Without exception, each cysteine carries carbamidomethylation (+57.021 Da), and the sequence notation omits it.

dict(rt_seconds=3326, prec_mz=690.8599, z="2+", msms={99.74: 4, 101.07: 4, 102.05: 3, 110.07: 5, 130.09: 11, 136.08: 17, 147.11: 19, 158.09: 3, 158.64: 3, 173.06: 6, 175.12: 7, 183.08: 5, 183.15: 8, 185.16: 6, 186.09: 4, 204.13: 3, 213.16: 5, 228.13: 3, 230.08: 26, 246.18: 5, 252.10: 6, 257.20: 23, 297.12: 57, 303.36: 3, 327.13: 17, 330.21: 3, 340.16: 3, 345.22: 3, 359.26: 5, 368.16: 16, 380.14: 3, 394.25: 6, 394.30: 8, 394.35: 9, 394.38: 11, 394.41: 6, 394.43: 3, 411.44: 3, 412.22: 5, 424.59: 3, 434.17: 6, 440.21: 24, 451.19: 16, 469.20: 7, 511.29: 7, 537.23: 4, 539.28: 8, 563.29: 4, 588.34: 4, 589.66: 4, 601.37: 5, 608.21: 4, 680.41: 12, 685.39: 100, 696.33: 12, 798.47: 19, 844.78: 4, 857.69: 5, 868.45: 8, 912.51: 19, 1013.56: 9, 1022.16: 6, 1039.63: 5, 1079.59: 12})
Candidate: [-17.0265]-QANATNLPNDLVK
Reliability: 0.99
Next best: none found
Mods: cyclisation to pyroglutamate on the N-terminus
Molecular formula: C59H97N17O21
Monoisotopic mass: 1379.7045 Da
Precursor error: +0.5 ppm
Intensity explained: 63%
Backbone bonds with an ion: 10 of 12
Precursor neutral mass: 1379.705 Da
Residues whose order the peaks leave open: Q1-A2, N9-D10
Annotation:
  101.07 imm. Q
  130.09 y(1)-NH3
  147.11 y(1)
  158.09 AN-CO internal
  183.08 b(2)
  185.16 LV-CO internal
  186.09 AN internal
  213.16 LV internal
  228.13 NL internal
  230.08 ND internal
  246.18 y(2)
  297.12 b(3)
  327.13 PND internal
  340.16 a(4)
  359.26 y(3)
  368.16 b(4)
  440.21 LPND internal
  451.19 b(5)-H2O
  469.20 b(5)
  539.28 PNDLV internal
  588.34 y(5)
  685.39 y(6)
  696.33 b(7)
  798.47 y(7)
  912.51 y(8)
  1013.56 y(9)

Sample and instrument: Sample origin: Schistosoma mansoni. Recorded for this sample: material: esophageal fragment of adult worm; time: adult, 45 days after mouse infection. Digestion was done with trypsin. What were the spectra measured on? Q Exactive HF.